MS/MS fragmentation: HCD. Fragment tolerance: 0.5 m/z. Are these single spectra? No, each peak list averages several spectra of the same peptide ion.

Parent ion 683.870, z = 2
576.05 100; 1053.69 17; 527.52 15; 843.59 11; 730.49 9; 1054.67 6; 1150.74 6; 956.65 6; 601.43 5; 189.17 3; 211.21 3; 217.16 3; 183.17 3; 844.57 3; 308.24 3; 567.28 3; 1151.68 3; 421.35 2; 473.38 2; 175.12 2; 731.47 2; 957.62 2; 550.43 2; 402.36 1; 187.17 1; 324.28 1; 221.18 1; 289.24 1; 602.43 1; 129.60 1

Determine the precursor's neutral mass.
1365.725 Da, obtained as 2 × (m/z − 1.00728).

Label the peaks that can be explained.
y1 +R at 175.12 | y2 +N at 289.24 | y3 +L at 402.36 | y4 +A at 473.38 | y5 +Q at 601.43 | y6 +E at 730.49 | y7 +L at 843.59 | y8 +L at 956.65 | y9 +P at 1053.69 | y9^2+ at 527.52 | y10 +P at 1150.74 | y10^2+ at 576.05 | b2 +SE at 217.16 | a2 at 189.17 | y5 13C at 602.43 | y6 13C at 731.47 | y7 13C at 844.57 | y8 13C at 957.62 | y9 13C at 1054.67 | y10 13C at 1151.68

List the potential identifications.
SEPPLLEQALNR
Estimated confidence: very high

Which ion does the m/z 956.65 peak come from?
The identity of the m/z 956.65 peak is y8: the last 8 residues (LLEQALNR), charge 1+.